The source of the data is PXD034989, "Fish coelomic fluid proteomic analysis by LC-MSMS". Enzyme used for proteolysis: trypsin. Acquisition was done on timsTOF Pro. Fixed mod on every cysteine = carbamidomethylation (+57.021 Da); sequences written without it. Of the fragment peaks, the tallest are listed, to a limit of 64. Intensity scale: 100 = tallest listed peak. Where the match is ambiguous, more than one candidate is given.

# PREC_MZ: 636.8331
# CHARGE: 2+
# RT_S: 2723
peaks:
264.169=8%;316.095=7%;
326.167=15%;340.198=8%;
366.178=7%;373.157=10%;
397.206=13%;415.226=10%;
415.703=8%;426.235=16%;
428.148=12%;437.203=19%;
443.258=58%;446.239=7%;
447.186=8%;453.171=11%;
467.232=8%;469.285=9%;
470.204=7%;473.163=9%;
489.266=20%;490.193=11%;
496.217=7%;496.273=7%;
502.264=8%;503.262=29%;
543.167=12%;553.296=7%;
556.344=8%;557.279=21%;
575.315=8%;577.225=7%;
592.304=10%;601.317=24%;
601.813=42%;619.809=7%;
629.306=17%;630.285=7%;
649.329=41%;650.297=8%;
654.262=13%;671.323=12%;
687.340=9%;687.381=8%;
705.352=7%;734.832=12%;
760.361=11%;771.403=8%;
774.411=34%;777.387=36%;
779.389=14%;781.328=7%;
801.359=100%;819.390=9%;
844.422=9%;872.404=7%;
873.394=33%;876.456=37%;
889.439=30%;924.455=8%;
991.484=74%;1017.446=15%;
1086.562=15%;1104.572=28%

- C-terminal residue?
  Residue: lysine (K).

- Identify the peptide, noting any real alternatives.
  APLDVQFSGPNK [99%]

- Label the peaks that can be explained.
  264.169 b3-H2O, 340.198 y3-H2O, 397.206 b4, 415.226 y4, 496.273 b5, 502.264 y5, 553.296 PLDVQ internal, 592.304 y11-H2O(2+), 601.317 y11(2+), 649.329 y6, 760.361 y7-NH3, 771.403 b7, 777.387 y7, 876.456 y8, 991.484 y9, 1086.562 y10-H2O, 1104.572 y10

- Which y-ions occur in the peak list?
  y4, y5, y6, y7, y8, y9, y10 and y11.